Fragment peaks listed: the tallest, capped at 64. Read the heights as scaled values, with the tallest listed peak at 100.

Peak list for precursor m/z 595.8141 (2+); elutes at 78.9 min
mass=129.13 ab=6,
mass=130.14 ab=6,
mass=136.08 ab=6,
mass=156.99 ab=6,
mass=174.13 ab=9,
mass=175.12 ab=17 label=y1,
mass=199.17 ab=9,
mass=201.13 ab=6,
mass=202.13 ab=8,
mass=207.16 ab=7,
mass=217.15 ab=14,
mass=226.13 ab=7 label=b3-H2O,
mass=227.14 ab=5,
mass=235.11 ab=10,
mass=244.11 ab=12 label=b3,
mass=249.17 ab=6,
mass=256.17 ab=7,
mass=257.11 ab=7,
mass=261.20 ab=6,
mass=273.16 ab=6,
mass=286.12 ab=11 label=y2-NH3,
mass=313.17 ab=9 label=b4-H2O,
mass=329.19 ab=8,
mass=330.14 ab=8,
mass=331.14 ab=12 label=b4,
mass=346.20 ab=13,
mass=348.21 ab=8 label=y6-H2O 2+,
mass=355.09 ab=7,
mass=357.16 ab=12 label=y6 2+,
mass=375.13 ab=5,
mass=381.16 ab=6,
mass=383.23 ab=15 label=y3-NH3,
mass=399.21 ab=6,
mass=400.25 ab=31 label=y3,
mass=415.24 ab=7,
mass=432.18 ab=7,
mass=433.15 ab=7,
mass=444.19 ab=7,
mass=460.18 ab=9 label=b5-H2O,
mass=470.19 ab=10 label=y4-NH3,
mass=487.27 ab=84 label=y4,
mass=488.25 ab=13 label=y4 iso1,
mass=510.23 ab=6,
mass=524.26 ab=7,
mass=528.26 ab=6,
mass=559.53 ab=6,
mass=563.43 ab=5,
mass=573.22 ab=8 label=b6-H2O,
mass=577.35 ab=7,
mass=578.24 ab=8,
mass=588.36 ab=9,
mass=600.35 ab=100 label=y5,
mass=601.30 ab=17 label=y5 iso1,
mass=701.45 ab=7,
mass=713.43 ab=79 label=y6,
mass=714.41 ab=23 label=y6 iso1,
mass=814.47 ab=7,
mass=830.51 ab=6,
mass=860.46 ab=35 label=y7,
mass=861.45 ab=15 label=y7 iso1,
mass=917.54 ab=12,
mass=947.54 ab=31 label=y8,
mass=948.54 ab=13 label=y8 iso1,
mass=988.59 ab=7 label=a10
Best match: GGESFLLSPQR (confidence 0.99)
Formula: C52H83N15O17
Theoretical neutral mass: 1189.6091 Da
Error: +3.8 ppm
Residues whose order the peaks leave open: G1-E3, P9-Q10

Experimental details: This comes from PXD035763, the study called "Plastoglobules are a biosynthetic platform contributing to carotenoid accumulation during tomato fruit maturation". The sample analysed here came from Solanum lycopersicum. Experimental condition: strain: Micro-Tom; material: fruit plastoglobules. Digested with trypsin. The instrument in this experiment was Orbitrap Exploris 480. MS2 resolution: low (0.5 m/z tolerance).